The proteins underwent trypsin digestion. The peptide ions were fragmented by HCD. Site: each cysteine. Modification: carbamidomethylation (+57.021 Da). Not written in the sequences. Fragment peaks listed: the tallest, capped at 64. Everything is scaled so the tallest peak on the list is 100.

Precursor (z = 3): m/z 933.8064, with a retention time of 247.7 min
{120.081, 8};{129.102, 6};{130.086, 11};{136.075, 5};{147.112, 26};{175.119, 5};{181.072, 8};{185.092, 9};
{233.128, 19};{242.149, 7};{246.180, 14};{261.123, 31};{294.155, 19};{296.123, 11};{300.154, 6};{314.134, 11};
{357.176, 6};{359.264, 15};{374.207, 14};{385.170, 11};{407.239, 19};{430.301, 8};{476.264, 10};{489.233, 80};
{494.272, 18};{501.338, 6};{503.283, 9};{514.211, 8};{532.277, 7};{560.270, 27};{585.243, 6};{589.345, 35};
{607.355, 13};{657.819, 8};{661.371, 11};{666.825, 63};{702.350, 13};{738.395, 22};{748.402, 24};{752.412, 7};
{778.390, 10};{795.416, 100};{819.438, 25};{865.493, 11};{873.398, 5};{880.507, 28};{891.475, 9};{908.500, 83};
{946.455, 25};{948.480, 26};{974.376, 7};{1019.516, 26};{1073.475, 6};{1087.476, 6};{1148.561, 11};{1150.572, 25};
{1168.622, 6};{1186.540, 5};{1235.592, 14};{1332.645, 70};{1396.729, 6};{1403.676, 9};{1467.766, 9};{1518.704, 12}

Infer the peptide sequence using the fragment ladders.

The precursor at m/z 933.8064, charge 3+, has a neutral mass of 2798.397 Da.

y ions read from the C-terminal end; the starting point is water plus a proton (19.018):
y1 147.112: +128.094 = K
y2 246.180: +99.068 = V
y3 359.264: +113.084 = L/I
y4 430.301: +71.037 = A
y5 501.338: +71.037 = A
y6 661.371: +160.033 = C(+57.02)
y7 748.402: +87.031 = S
y8 819.438: +71.036 = A
y9 948.480: +129.042 = E
y10 1019.516: +71.036 = A
y11 1148.561: +129.045 = E
y12 1235.592: +87.031 = S
y13 1332.645: +97.053 = P
y14 1403.676: +71.031 = A
y15 1518.704: +115.028 = D
Mass difference, last y ion to MH+: 1280.70 = a gap that this step does not resolve

Start at 1.007 (a proton) and follow the b series from the N-terminus:
b1 181.072: +180.065 = H with the terminal +43.01
b2 294.155: +113.083 = L/I
b3 407.239: +113.084 = L/I
b4 494.272: +87.033 = S
b5 607.355: +113.083 = L/I
b6 738.395: +131.040 = M
b7 795.416: +57.021 = G
b8 908.500: +113.084 = L/I
b10 1168.622: +260.122 = possibly L/I + M(+15.99), or P + Y
b12 1396.729: +228.107 = possibly D + L/I, or E + V, or M + P
b13 1467.766: +71.037 = A

Joining the ladders at b 1168.622 and y 1518.704: 113.09 = L/I

Result: [Carbamyl]-HLLSLMGL{260.122}LDAPSEAEASCAALVK, incomplete where a mass is shown. Read L as L or I.

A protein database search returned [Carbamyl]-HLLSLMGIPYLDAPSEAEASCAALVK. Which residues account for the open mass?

260.122: PY, 260.116 by calculation
The whole peptide comes to 2798.398 Da, against 2798.397 measured.

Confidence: confident
Ion assignments:
129.102 → y1-H2O
130.086 → y1-NH3
136.075 → Imm-Y
147.112 → y1
181.072 → b1
185.092 → PS internal
233.128 → PY-CO internal
246.180 → y2
261.123 → PY internal
294.155 → b2
296.123 → PSE-H2O internal
300.154 → LDA internal
314.134 → PSE internal
359.264 → y3
374.207 → IPY internal
385.170 → APSE internal
407.239 → b3
430.301 → y4
476.264 → b4-H2O
489.233 → PYLD internal
494.272 → b4
501.338 → y5
503.283 → b9^2
514.211 → PSEAE internal
560.270 → PYLDA internal
589.345 → b5-H2O
607.355 → b5
657.819 → y13-H2O^2
661.371 → y6
666.825 → y13^2
702.350 → y14^2
738.395 → b6
748.402 → y7
795.416 → b7
819.438 → y8
880.507 → a8
908.500 → b8
946.455 → y18^2
948.480 → y9
1019.516 → y10
1148.561 → y11
1168.622 → b10
1235.592 → y12
1332.645 → y13
1396.729 → b12
1403.676 → y14
1467.766 → b13
1518.704 → y15